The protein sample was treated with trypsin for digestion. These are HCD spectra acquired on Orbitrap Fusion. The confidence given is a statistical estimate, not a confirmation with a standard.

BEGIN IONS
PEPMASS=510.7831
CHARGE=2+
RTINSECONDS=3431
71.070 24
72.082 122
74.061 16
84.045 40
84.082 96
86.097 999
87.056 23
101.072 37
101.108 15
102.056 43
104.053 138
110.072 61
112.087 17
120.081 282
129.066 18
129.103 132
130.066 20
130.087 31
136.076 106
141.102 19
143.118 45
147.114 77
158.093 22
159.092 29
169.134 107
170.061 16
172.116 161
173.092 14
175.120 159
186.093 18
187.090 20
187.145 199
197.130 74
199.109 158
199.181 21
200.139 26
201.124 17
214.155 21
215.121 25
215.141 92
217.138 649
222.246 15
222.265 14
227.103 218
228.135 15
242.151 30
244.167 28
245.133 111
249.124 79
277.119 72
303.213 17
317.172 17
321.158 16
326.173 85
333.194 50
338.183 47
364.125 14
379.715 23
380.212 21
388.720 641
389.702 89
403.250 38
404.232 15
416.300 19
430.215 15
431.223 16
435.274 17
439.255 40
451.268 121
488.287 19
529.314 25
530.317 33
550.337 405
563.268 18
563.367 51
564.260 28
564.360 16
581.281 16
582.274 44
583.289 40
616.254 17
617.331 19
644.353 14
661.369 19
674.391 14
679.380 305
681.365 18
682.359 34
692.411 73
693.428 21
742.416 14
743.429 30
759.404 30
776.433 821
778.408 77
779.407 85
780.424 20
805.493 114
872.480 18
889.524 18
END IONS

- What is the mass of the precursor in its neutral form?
  (m/z − 1.00728) × 2 = 1019.552 Da.

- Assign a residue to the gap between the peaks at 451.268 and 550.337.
  The gap amounts to 99.069; the matching residue is valine (V) at residue mass 99.068.

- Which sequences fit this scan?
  {"MLPEVLYR": "99%"}

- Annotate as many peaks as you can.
  175.120 = y1; 338.183 = y2; 451.268 = y3; 550.337 = y4; 679.380 = y5; 776.433 = y6; 388.720 = y6(2+); 889.524 = y7; 245.133 = b2; 158.093 = y1-NH3; 321.158 = y2-NH3; 661.369 = y5-H2O; 759.404 = y6-NH3; 379.715 = y6-H2O(2+); 217.138 = a2; 199.109 = PE-CO internal; 227.103 = PE internal; 326.173 = PEV internal; 439.255 = LPEV internal; 72.082 = V immonium; 84.045 = E-H2O immonium; 86.097 = L/I immonium; 102.056 = E immonium; 104.053 = M immonium; 112.087 = R-NH3 immonium; 136.076 = Y immonium